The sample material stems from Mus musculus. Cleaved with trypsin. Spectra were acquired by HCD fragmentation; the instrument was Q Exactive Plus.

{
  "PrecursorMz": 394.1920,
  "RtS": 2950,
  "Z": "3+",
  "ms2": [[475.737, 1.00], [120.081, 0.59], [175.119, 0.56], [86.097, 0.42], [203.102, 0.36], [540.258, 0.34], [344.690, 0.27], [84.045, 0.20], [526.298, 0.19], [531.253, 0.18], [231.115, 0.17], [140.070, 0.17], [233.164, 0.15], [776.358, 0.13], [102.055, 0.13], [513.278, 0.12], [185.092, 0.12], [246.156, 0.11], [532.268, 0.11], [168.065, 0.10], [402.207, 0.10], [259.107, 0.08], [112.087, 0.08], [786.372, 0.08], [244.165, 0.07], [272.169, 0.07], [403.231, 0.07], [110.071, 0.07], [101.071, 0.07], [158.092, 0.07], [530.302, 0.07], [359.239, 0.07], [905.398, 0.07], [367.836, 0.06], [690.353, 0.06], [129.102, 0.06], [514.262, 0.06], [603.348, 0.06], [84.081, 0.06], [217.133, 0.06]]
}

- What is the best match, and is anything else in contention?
  TEFDRELDR (high)

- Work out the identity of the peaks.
  Imm-E-H2O	84.045
Imm-L/I	86.097
Imm-E	102.055
Imm-R-NH3	112.087
Imm-F	120.081
y1-NH3+	158.092
y1+	175.119
a2+	203.102
y5++	344.690
y6++	402.207
y3+	403.231
y7++	475.737
y4-H2O+	514.262
y8-H2O++	531.253
y4+	532.268
y8++	540.258
y6-NH3+	786.372

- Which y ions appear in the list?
  y1, y3, y4, y5, y6, y7 and y8.

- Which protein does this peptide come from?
  Hexokinase-1 (Hk1, P17710), residues 331 to 339.

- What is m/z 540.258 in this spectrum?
  The identity of the m/z 540.258 peak is y8++: the last 8 residues (EFDRELDR), charge 2+.

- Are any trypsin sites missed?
  Missed cleavage count: 1; located after R5.